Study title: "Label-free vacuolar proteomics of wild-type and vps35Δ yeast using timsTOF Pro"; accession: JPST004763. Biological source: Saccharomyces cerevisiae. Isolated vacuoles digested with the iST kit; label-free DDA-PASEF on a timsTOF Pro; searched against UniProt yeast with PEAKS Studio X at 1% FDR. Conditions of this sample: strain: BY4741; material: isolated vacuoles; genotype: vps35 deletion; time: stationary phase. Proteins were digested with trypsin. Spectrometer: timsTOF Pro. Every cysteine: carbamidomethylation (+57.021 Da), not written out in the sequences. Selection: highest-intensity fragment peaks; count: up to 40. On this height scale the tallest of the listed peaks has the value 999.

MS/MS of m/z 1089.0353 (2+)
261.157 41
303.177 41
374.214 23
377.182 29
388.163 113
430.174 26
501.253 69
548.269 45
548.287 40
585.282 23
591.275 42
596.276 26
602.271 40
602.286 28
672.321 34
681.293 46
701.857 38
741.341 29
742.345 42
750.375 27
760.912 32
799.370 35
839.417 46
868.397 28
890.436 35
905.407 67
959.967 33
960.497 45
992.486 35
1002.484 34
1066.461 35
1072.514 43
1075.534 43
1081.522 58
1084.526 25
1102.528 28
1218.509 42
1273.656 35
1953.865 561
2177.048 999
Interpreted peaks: 303.18 (y2), 374.21 (y3), 388.16 (b3), 501.25 (b4), 548.29 (y5), 602.29 (b5), 1075.53 (y10), 1084.53 (b10-H2O), 1102.53 (b10), 1273.66 (y12), 2177.05 (parent)
Peptide: MQQITSSQPTPTSELSSAQR
ID confidence: 90%
Chemical formula: C88H149N27O35S
Calculated mass: 2176.0430 Da
Intensity explained: 47%
Protein: Protein SYG1 (SYG1, P40528)
Location: 326-345
Species: Saccharomyces cerevisiae
Order not fixed by the main ion series: M1-Q3, S6-Q8, P9-T10, P11-L15, Q19-R20